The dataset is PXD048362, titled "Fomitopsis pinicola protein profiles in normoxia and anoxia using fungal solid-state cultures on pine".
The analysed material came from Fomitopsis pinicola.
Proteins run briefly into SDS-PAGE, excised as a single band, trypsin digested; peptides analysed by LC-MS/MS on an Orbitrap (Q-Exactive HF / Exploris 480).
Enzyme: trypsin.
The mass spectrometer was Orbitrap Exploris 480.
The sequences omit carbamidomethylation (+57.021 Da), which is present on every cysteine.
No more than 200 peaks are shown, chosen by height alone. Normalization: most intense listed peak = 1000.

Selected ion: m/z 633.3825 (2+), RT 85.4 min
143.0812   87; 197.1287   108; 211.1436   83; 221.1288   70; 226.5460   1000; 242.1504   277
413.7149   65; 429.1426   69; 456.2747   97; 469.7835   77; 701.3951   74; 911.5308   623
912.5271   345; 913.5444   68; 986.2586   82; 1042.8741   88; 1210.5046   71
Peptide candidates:
1) AAVIPLLDLGQR - 90%
Molecular formula: C57H100N16O16
Calculated monoisotopic mass: 1264.7503 Da
Mass error: +0.1 ppm
Explained intensity: 46%
Bond coverage: 4 of 11
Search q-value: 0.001
Residues whose order the peaks leave open: P5-L6, L7-R12
Fragment assignments:
701.3951: y(6)
911.5308: y(8) +PL
456.2747: y(8)^2+
143.0812: b(2) +AA
242.1504: b(3) +V
912.5271: y(8) isotope